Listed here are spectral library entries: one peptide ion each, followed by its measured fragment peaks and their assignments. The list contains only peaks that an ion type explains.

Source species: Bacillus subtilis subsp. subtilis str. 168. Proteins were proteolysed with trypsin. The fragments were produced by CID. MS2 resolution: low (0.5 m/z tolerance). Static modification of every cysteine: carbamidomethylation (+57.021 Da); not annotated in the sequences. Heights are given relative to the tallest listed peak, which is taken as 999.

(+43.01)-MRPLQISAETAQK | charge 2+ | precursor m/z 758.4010
669.3;999 "b5",
1069.6;159 "b9",
641.3;137 "a5",
1241.7;133 "b11",
749.2;121 "prec-H2O++",
1369.9;110 "b12",
651.3;87 "b5-H2O",
447.3;87 "y4",
782.5;83 "b6",
940.5;77 "b8",
1185.7;77 "y11",
1170.7;62 "b10",
1242.7;51 "b11 isotope",
734.5;50 "y7",
735.7;30 "y7 isotope",
576.5;30 "y5",
331.2;27 "b2",
671.4;22 "y12++",
541.4;21 "b4",
1186.8;21 "y11 isotope",
647.4;20 "y6",
941.5;17 "b8 isotope"
Estimated confidence: probable, 90%

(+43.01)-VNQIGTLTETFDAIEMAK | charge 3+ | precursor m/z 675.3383
763.9;999 "y14++",
777.4;858 "y7",
941.5;605 "y17++",
498.3;565 "b4",
385.1;539 "b3",
820.5;444 "y15++",
662.5;348 "y6",
478.2;346 "y4",
591.4;334 "y5",
924.6;324 "y8",
1025.6;322 "y9",
769.4;292 "b7",
639.4;258 "b6-NH3",
884.5;251 "y16++",
349.1;207 "y3",
751.5;202 "b7-H2O",
939.5;151 "b17++",
513.4;148 "y9++",
773.8;143 "b14++",
577.9;121 "y10++",
555.4;121 "b5",
735.5;117 "y13++",
981.6;115 "b9-H2O",
1100.5;113 "b10",
460.2;94 "y4-H2O",
903.9;90 "b16++",
470.3;79 "a4",
829.6;78 "b15-H2O++",
870.7;77 "b8",
1154.6;75 "y10",
1433.9;75 "b13"
Estimated confidence: probable, 90%

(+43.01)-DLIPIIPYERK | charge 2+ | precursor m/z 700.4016
1015.6;999 "y8",
508.3;538 "y8++",
692.3;303 "y5",
691.1;126 "prec-H2O++",
272.1;105 "b2",
621.4;98 "y10++",
385.1;74 "b3",
1016.6;48 "y8 isotope",
357.2;33 "a3",
918.6;30 "y7",
303.2;21 "y2"
Estimated confidence: probable, 85%